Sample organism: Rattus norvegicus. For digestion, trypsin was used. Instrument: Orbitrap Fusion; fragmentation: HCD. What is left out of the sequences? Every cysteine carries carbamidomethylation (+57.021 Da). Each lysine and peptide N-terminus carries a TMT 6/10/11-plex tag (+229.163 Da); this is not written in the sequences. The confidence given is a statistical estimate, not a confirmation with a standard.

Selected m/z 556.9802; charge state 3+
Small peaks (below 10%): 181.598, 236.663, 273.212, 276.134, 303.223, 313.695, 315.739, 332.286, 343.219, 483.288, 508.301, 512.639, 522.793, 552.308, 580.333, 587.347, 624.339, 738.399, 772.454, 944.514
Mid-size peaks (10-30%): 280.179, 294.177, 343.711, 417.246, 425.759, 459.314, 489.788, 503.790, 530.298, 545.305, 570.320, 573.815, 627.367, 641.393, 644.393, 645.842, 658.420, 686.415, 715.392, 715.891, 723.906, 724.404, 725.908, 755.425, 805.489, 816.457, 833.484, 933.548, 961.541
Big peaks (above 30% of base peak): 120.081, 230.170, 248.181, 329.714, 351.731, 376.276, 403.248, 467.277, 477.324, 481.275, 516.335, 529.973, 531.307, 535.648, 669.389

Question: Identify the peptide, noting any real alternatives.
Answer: RNSVFQQGM(+15.99)K (prob. 99%)

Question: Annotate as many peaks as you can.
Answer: 376.276 = y1 | 580.333 = y3 | 587.347 = b3 | 294.177 = b3²⁺ | 686.415 = b4 | 343.711 = b4²⁺ | 833.484 = b5 | 417.246 = b5²⁺ | 961.541 = b6 | 481.275 = b6²⁺ | 545.305 = b7²⁺ | 573.815 = b8²⁺ | 459.314 = y2-CH4SO | 516.335 = y3-CH4SO | 644.393 = y4-CH4SO | 772.454 = y5-CH4SO | 483.288 = b2-NH3 | 570.320 = b3-NH3 | 669.389 = b4-NH3 | 816.457 = b5-NH3 | 944.514 = b6-NH3 | 658.420 = a4 | 805.489 = a5 | 933.548 = a6 | 535.648 = p-CH4SO³⁺ | 120.081 = imm F | 230.170 = cleaved tag

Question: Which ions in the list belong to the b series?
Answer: b3, b4, b5, b6, b7 and b8.

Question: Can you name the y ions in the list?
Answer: y1 and y3.

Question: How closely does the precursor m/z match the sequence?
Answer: Using the theoretical m/z of 556.9800, one obtains an error of +0.3 ppm.

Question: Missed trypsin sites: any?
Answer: 1: after R1.